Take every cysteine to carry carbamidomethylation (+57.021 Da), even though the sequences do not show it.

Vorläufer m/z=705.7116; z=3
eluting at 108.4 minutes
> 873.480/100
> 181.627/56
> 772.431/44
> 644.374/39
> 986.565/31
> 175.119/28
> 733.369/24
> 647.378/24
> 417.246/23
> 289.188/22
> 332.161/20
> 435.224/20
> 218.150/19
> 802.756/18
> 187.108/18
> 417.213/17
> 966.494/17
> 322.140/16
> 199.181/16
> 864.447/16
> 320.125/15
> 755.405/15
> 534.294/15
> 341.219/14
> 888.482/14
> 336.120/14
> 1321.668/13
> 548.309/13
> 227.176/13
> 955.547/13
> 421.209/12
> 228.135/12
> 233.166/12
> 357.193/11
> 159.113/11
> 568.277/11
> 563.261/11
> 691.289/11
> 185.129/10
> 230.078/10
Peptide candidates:
1. VSYALLFGDYLTQNIQAAK 99%
Chemical formula: C98H151N23O29 | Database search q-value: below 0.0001 | Taxon: Cricetulus griseus | Observed mass: 2114.113 Da | Residues the ladder does not order: V1-S2, Y3-A4, G8-D9, N14-I15, A18-K19
Interpreted peaks: 873.480 (y8); 772.431 (y7); 644.374 (y6); 986.565 (y9); 647.378 (b6); 417.246 (y4); 289.188 (y3); 332.161 (b3-H2O); 435.224 (internal SYAL); 218.150 (y2); 187.108 (b2); 966.494 (b9); 322.140 (internal SYA); 199.181 (internal LL-CO); 320.125 (internal FGD); 755.405 (y7-NH3); 534.294 (b5); 336.120 (internal GDY); 1321.668 (y12); 227.176 (internal LL); 421.209 (b4); 228.135 (internal NI); 159.113 (a2); 185.129 (internal AL)

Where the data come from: Derived from Cricetulus griseus. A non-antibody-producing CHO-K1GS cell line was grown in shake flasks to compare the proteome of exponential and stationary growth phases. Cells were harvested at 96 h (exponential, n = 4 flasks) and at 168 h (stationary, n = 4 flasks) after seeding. Sample conditions: strain: CHO-K1GS (non-antibody producing); material: cell pellet; medium: CD FortiCHO with 4 mM L-glutamine; treatment: cycloheximide before harvest; dose: 100 µg/ml for 5 min; time: 96 h (exponential phase). Proteins were proteolysed with trypsin. The mass spectrometer used was Orbitrap Eclipse, with HCD as the fragmentation method.